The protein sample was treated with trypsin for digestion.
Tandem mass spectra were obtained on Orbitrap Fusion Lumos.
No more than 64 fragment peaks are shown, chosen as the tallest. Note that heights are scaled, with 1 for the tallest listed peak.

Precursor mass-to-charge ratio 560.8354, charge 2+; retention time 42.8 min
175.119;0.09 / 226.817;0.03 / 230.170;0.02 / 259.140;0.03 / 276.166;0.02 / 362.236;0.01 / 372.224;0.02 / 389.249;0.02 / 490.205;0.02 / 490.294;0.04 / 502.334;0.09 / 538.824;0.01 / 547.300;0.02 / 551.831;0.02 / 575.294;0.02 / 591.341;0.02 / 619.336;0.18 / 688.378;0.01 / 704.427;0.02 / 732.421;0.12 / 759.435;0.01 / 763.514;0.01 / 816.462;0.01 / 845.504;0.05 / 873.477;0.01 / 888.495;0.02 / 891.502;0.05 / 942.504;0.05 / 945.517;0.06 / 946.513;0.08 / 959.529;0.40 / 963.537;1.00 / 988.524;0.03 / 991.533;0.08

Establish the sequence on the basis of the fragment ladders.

The precursor has m/z 560.8354 and charge 2+, which gives a neutral mass of 1119.656 Da.

Beginning at water plus a proton (19.018), read the y ions from the C-terminus:
y1 175.119: +156.101 = R
y2 276.166: +101.047 = T
y3 389.249: +113.083 = L/I
y4 502.334: +113.085 = L/I
y6 759.435: +257.101 = a gap that may be A + W, or E + Q (this step gives no order)
MH+ - last y ion: 361.23 = G with the terminal +304.21

b ladder from the N-terminus, baseline proton = 1.007:
b1 362.236: +361.229 = G with the terminal +304.21
b2 490.294: +128.058 = Q
b3 619.336: +129.042 = E
b4 732.421: +113.085 = L/I
b5 845.504: +113.083 = L/I
Delta mass, final b ion to full peptide (MH+ minus water): 257.15 = a gap that may be R + T (this step gives no order)

The peptide comes out as (+304.21)-GQEILTR, calculated mass 1119.657 Da. These steps cannot tell L from I.

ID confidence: fairly high
Ions assigned:
175.12 y1
259.14 y2-NH3
276.17 y2
362.24 b1
372.22 y3-NH3
389.25 y3
490.29 b2
502.33 y4
551.83 precursor-H2O++
591.34 a3
619.34 b3
704.43 a4
732.42 b4
759.44 y6
845.50 b5